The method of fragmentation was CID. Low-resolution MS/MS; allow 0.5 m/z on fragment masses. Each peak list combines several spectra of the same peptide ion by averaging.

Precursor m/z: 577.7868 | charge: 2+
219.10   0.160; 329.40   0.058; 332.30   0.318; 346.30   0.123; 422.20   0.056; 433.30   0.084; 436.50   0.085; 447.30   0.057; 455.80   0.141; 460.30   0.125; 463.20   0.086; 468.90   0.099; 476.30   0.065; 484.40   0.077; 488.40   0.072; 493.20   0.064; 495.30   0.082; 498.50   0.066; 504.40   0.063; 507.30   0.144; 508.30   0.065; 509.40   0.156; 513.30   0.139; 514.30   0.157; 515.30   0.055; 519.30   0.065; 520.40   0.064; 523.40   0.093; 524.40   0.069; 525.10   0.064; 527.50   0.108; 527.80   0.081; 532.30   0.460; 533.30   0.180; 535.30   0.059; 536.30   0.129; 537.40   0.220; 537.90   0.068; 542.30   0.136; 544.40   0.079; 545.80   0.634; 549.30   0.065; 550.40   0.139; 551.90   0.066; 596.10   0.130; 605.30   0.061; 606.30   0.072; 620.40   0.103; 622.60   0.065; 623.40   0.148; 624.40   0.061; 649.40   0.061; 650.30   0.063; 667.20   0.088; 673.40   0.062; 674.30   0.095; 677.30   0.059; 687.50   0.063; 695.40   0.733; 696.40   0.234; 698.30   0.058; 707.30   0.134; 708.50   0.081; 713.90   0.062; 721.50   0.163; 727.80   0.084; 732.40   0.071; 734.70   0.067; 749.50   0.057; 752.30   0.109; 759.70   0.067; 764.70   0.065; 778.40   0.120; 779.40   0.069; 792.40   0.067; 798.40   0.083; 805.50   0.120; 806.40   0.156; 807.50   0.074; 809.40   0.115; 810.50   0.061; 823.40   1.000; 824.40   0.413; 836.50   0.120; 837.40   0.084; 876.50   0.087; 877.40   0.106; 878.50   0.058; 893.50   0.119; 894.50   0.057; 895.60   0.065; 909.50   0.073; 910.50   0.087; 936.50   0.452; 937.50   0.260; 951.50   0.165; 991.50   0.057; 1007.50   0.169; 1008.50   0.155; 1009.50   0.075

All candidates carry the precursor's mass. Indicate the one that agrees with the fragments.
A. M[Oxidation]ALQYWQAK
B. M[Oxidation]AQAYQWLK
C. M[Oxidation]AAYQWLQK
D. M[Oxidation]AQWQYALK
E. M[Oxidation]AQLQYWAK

Selected: A, M[Oxidation]ALQYWQAK.

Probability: 0.99
Peak annotations:
mz,ion
346.30,y3
532.30,y4
695.40,y5
823.40,y6
936.50,y7
468.90,y7++
1007.50,y8
219.10,b2
332.30,b3
460.30,b4
623.40,b5
809.40,b6
806.40,y6-NH3
605.30,b5-H2O
606.30,b5-NH3
792.40,b6-NH3
991.50,b8-NH3
909.50,a7
533.30,y4 iso1
624.40,b5 iso1
696.40,y5 iso1
807.50,y6-NH3 iso1
810.50,b6 iso1
824.40,y6 iso1